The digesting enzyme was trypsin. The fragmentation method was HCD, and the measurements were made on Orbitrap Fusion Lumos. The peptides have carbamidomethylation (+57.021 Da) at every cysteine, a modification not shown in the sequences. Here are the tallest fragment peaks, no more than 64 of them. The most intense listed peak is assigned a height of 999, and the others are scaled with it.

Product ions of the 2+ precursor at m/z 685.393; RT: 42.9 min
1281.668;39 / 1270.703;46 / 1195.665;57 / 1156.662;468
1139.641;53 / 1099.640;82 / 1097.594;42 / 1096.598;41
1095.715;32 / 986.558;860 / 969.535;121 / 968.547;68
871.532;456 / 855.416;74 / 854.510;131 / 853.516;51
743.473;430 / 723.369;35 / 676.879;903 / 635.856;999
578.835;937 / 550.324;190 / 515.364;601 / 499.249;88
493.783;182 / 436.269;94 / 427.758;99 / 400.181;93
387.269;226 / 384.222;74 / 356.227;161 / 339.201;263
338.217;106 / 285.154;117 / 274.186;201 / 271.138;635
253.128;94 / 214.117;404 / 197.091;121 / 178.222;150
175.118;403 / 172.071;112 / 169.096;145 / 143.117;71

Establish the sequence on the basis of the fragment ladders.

At charge 2+, a precursor m/z of 685.393 gives a neutral mass of 1368.771 Da.

The y series goes from the C-terminus, and its starting value is water plus a proton (19.018):
y1 175.118: +156.100 = R
y2 274.186: +99.068 = V
y3 387.269: +113.083 = L/I
y4 515.364: +128.095 = K
y6 743.473: +228.109 = possibly D + L/I, or E + V, or M + P (order not shown)
y7 871.532: +128.059 = Q
y8 986.558: +115.026 = D
y9 1099.640: +113.082 = L/I
y10 1156.662: +57.022 = G
y11 1270.703: +114.041 = N
MH+ - last y ion: 99.08 = V

The b-ion series, read from the N-terminus, with a start of 1.007 (one proton):
b2 214.117: +213.110 = possibly G + R, or N + V (order not shown)
b3 271.138: +57.021 = G
b4 384.222: +113.084 = L/I
b5 499.249: +115.027 = D
b? 855.416: +356.167 = a gap, not read here
b? 1096.598: +241.182 = possibly K + L/I (order not shown)
b? 1195.665: +99.067 = V
Remainder from the last b ion to MH+ minus water: 156.10 = R

Together the steps give VNGLDQ[228.109]KLVR, with each open stretch written as its mass. Mass does not tell L from I, so L stands for either.

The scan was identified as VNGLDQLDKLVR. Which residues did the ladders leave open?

LD accounts for the 228.109 gap (calc. 228.111).
Whole peptide: calculated 1368.773 Da, measured 1368.771.

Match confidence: 0.99
Peak labels: 175.118 is y1, 274.186 is y2, 387.269 is y3, 515.364 is y4, 743.473 is y6, 871.532 is y7, 436.269 is y7 2+, 986.558 is y8, 493.783 is y8 2+, 1099.640 is y9, 550.324 is y9 2+, 1156.662 is y10, 578.835 is y10 2+, 1270.703 is y11, 635.856 is y11 2+, 214.117 is b2, 271.138 is b3, 384.222 is b4, 499.249 is b5, 855.416 is b8, 1096.598 is b10, 1195.665 is b11, 853.516 is y7-H2O, 854.510 is y7-NH3, 427.758 is y7-NH3 2+, 968.547 is y8-H2O, 969.535 is y8-NH3, 1139.641 is y10-NH3, 197.091 is b2-NH3, 253.128 is b3-H2O, 723.369 is b7-NH3, 356.227 is a4, 676.879 is prec-NH3 2+, 172.071 is NG internal, 285.154 is NGL internal, 400.181 is NGLD internal, 1097.594 is b10 iso1